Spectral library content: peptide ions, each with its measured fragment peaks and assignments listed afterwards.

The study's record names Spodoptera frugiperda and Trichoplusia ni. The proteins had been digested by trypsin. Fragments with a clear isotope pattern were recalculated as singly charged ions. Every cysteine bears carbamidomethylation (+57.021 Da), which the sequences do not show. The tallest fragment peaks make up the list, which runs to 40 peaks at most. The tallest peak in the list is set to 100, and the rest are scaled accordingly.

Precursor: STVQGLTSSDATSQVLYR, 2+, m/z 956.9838
117.103=5
161.092=6 [a2]
171.076=13 [b2-H2O]
175.119=22 [y1]
186.088=9 [internal QG]
189.087=16 [b2]
228.134=26 [internal VQ]
240.134=7
270.145=34 [b3-H2O]
282.145=6
285.157=19 [internal VQG]
299.171=12 [internal QGL]
305.182=8
311.171=7
338.181=13 [y2]
365.182=5
382.210=9
383.191=9
387.204=7
432.224=6
434.198=6
451.269=18 [y3]
455.224=5 [b5-H2O]
473.237=8 [b5]
524.284=6
550.342=8
678.392=6 [y5]
765.426=16 [y6]
866.474=17 [y7]
885.470=9
937.511=45 [y8]
1052.537=23 [y9]
1139.569=40 [y10]
1226.601=68 [y11]
1309.642=9 [y12-H2O]
1327.649=100 [y12]
1440.731=18 [y13]
1497.755=63 [y14]
1607.805=9 [y15-H2O]
1912.968=8 [precursor]
Confidence in the match: 0.99

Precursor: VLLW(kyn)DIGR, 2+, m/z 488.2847
110.072=16
115.087=13
120.081=82
129.102=21
130.087=11
136.076=23
146.060=8
147.113=20
163.087=9
165.102=7
174.055=39
175.119=28 [y1]
181.061=6
183.056=7
185.165=71 [a2]
198.124=7
199.181=22 [internal LL-CO]
201.123=8 [internal DI-CO]
213.160=35 [b2]
215.085=20
217.082=17
226.119=23
227.175=8 [internal LL]
229.117=7 [internal DI]
232.140=8 [y2]
244.165=21
260.197=13
276.171=8 [internal LW(kyn)-CO]
304.166=12 [internal LW(kyn)]
329.193=14
345.225=40 [y3]
381.224=7
419.192=9 [internal LW(kyn)D]
460.252=32 [y4]
650.326=42 [y5]
689.399=9
732.328=11
763.409=100 [y6]
876.495=20 [y7]
932.555=14
Confidence in the match: 0.90